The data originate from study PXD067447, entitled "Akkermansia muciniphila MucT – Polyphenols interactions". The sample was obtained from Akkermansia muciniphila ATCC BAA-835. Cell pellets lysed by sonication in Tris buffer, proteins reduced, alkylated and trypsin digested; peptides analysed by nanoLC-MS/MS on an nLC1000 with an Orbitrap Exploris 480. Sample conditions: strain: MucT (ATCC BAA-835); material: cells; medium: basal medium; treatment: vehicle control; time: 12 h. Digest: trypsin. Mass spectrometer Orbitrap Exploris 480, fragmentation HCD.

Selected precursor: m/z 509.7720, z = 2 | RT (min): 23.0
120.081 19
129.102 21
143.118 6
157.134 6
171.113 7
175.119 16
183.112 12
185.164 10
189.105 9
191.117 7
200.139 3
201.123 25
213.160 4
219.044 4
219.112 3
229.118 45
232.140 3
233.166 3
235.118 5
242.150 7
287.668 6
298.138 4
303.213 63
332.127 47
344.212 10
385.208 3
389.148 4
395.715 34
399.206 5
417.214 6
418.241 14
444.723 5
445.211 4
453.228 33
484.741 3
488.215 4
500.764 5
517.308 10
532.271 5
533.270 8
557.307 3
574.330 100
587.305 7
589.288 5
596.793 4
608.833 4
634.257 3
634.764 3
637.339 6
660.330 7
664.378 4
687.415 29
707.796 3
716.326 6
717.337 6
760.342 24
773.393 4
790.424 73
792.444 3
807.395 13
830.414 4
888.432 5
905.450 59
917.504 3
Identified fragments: 175.119 (y1), 303.213 (y2), 418.241 (y3), 517.308 (y4), 574.330 (y5), 287.668 (y5++), 687.415 (y6), 344.212 (y6++), 790.424 (y7), 395.715 (y7++), 905.450 (y8), 453.228 (y8++), 229.118 (b2), 332.127 (b3), 445.211 (b4), 716.326 (b7), 557.307 (y5-NH3), 773.393 (y7-NH3), 201.123 (a2), 417.214 (a4), 500.764 (precursor-H2O++), 143.118 (internal LG-CO), 171.113 (internal LG), 219.044 (internal DC), 385.208 (internal LGVD), 389.148 (internal DCLG)
Proposed sequence: LDCLGVDKR (99%)
Modified residues: none; Formula: C42H75N13O14S; Calculated monoisotopic mass: 1017.5277 Da; Error: +1.7 ppm; Cleavages seen: 8 of 8; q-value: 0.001; Source protein: Small ribosomal subunit protein uS12 (rpsL, B2UMU4); Neutral mass: 1017.529 Da